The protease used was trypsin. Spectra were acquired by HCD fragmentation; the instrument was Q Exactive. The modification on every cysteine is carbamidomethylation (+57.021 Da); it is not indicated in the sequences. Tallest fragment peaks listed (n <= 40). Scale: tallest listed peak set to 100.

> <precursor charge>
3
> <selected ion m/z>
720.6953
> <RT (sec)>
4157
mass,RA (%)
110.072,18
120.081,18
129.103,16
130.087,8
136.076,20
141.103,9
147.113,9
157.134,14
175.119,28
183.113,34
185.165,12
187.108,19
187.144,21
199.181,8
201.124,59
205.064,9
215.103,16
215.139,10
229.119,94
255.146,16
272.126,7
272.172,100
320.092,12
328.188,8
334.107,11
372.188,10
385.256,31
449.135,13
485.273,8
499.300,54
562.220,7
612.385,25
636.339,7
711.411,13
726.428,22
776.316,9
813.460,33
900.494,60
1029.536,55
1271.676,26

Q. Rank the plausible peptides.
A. IDVDGM(+15.99)ELK(+114.04)ESSNLNLPR
Confidence in the match: confident

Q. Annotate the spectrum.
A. y1 +R (175.119); y2 +P (272.172); y3 +L (385.256); y4 +N (499.300); y5 +L (612.385); y6 +N (726.428); y7 +S (813.460); y8 +S (900.494); y9 +E (1029.536); y10 +K(+114.04) (1271.676); y10^2+ (636.339); b2 +ID (229.119); b3 +V (328.188); b7 (776.316); y2-17 (255.146); a2 (201.124); internal DV-28 (187.108); internal GM(+15.99) (205.064); internal DV (215.103); internal VDG (272.126); internal DGM(+15.99) (320.092); internal GM(+15.99)E (334.107); internal K(+114.04)E (372.188); internal DGM(+15.99)E (449.135); internal ELK(+114.04) (485.273)

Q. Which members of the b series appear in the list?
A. b2, b3 and b7.

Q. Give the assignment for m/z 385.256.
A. The peak at m/z 385.256 is y3: the last 3 residues (LPR), charge 1+.

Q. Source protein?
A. FYVE, RhoGEF and PH domain-containing protein 1 (FGD1, P98174), residues 639 to 656.

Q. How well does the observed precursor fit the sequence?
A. By calculation the m/z is 720.6916, which means an error of +5.2 ppm.